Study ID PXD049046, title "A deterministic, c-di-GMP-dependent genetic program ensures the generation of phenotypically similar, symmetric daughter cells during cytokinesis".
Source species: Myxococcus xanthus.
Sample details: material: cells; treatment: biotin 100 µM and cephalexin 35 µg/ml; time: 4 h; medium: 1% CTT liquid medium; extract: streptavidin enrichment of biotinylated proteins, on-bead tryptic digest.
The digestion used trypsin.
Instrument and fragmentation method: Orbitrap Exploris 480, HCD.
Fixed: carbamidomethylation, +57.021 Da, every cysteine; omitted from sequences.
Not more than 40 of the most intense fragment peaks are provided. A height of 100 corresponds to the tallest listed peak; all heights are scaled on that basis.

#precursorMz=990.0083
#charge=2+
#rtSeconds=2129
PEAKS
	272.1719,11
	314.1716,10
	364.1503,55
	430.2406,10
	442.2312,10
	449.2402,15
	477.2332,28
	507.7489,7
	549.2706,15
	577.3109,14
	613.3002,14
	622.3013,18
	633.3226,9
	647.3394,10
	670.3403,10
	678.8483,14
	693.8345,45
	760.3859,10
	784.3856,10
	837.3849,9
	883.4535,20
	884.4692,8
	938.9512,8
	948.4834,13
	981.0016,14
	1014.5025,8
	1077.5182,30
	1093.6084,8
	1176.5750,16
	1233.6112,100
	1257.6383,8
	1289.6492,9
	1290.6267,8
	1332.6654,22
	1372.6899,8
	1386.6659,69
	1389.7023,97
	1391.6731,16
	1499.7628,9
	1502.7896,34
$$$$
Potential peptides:
  YAEILGVGVEELEFGTPR (prob. 0.99)
Modifications: none; Precursor error: -1.4 ppm; Matched intensity: 59%; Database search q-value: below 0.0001; Order not shown by the fragments: Y1-E3, E11-E13, G15-T16, P17-R18
Identified fragments: 272.1719 y2 | 314.1716 internal AEI | 364.1503 b3 | 430.2406 y4 | 449.2402 a4 | 477.2332 b4 | 577.3109 y5 | 647.3394 b6 | 948.4834 y8 | 981.0016 precursor-H2O++ | 1077.5182 y9 | 1176.5750 y10 | 1233.6112 y11 | 1332.6654 y12 | 1372.6899 y13-NH3 | 1389.7023 y13 | 1502.7896 y14